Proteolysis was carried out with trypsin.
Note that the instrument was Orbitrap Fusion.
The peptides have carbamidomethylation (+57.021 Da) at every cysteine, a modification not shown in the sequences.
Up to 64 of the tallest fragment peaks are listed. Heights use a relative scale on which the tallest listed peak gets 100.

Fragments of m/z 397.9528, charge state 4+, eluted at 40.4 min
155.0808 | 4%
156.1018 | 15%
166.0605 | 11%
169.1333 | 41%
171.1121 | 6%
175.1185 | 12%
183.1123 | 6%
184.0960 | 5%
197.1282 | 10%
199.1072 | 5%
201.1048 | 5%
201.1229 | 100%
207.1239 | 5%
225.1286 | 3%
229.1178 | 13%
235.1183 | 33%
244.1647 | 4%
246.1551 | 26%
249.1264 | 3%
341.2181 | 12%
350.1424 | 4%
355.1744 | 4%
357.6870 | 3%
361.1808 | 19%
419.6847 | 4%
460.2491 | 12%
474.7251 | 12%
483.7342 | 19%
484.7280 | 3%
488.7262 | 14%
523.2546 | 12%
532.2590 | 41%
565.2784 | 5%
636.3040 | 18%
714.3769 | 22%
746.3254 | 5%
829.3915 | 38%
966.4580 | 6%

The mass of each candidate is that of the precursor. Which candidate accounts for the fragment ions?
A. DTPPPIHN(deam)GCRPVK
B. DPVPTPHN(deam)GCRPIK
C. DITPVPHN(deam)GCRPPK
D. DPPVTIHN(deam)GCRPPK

Answer: C
Tally of matched b and y ions: 0 for A, 1 for B, 11 for C and 8 for D.

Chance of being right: 0.99
Fragment assignments:
244.1647  y(2)
341.2181  y(3)
171.1121  y(3)(2+)
714.3769  y(6)
357.6870  y(6)(2+)
829.3915  y(7)
966.4580  y(8)
483.7342  y(8)(2+)
532.2590  y(9)(2+)
355.1744  y(9)(3+)
229.1178  b(2)
201.1229  a(2)
169.1333  internal PV-28
197.1282  internal PV
199.1072  internal TP
207.1239  internal PH-28
235.1183  internal PH
350.1424  internal PHN(deam)